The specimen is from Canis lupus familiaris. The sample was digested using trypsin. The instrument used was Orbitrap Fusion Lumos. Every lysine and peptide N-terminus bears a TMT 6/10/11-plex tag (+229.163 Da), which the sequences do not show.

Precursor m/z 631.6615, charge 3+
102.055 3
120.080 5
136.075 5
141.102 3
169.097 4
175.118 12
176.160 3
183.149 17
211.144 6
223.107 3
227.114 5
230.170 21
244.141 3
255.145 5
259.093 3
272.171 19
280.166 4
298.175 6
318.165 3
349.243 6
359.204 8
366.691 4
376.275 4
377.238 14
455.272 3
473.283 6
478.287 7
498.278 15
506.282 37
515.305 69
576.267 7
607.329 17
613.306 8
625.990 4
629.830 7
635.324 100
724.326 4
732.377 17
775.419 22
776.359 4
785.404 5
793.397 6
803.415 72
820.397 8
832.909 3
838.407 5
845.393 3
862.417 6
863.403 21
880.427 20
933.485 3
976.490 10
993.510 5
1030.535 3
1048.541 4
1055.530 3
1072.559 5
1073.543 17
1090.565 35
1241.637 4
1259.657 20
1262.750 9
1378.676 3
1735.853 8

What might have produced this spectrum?
FEEPAPLSYDSRPR
Match confidence: near certain

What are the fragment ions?
immonium E at 102.06 | immonium F at 120.08 | immonium Y at 136.08 | int(PA-CO) at 141.10 | int(PA) at 169.10 | y1+ at 175.12 | int(PL-CO) at 183.15 | int(PL) at 211.14 | whole tag at 230.17 | int(SR) at 244.14 | y2-NH3+ at 255.15 | int(EE) at 259.09 | y2+ at 272.17 | int(PLS-H2O) at 280.17 | int(PLS) at 298.18 | a1+ at 349.24 | b1+ at 377.24 | a2+ at 478.29 | y4-NH3+ at 498.28 | b2+ at 506.28 | y4+ at 515.31 | int(PLSYD) at 576.27 | a3+ at 607.33 | y5-NH3+ at 613.31 | parent-NH3+++ at 625.99 | y11++ at 629.83 | b3+ at 635.32 | b4+ at 732.38 | a5+ at 775.42 | b5-H2O+ at 785.40 | y6+ at 793.40 | b5+ at 803.42 | y7-H2O+ at 862.42 | y7-NH3+ at 863.40 | y7+ at 880.43 | y8-NH3+ at 976.49 | y8+ at 993.51 | y9-H2O+ at 1072.56 | y9-NH3+ at 1073.54 | y9+ at 1090.57 | y11-NH3+ at 1241.64 | b10+ at 1378.68